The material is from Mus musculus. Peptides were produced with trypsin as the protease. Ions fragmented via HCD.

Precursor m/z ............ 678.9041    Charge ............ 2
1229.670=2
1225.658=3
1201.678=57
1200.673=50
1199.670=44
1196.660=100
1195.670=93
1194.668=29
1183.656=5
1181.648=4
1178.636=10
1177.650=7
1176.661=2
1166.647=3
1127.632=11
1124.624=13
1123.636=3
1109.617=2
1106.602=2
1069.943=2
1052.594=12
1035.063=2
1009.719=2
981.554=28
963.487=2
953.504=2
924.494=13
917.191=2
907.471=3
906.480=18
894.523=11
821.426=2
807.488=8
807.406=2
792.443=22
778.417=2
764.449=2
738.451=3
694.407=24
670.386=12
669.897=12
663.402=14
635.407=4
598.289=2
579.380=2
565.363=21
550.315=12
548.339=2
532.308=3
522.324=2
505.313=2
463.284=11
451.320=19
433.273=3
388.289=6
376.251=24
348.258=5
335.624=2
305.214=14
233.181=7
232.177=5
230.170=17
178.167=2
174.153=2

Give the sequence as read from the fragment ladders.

Given a precursor m/z of 678.9041 and a charge of 2+, the neutral mass equals 1355.794 Da.

y ions: C-terminus first, starting mass water plus a proton (19.018):
y1 451.320: +432.302 = K(+304.21)
y2 565.363: +114.043 = N
y3 694.407: +129.044 = E
y4 807.488: +113.081 = L/I
y5 894.523: +87.035 = S
y6 981.554: +87.031 = S
End of the y ladder to MH+: 375.25 = A with the terminal +304.21

b-ion ladder, read starting at the N-terminus, from a single proton (1.007):
b1 376.251: +375.244 = A with the terminal +304.21
b2 463.284: +87.033 = S
b3 550.315: +87.031 = S
b4 663.402: +113.087 = L/I
b5 792.443: +129.041 = E
b6 906.480: +114.037 = N
Subtract the last b ion from the whole peptide (MH+, less water): 432.31 = K(+304.21)

For the matched peptide, [+304.2071]-ASSIENK[+304.2071], the calculated mass is 1355.791 Da. Note that the steps do not separate L from I.

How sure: near certain, 99%
Fragment ions:
451.320,y1+
565.363,y2+
694.407,y3+
807.488,y4+
894.523,y5+
981.554,y6+
376.251,b1+
463.284,b2+
550.315,b3+
663.402,b4+
792.443,b5+
906.480,b6+
548.339,y2-NH3+
532.308,b3-H2O+
348.258,a1+
522.324,a3+
635.407,a4+
764.449,a5+
669.897,precursor-H2O++
670.386,precursor-NH3++
305.214,tag ion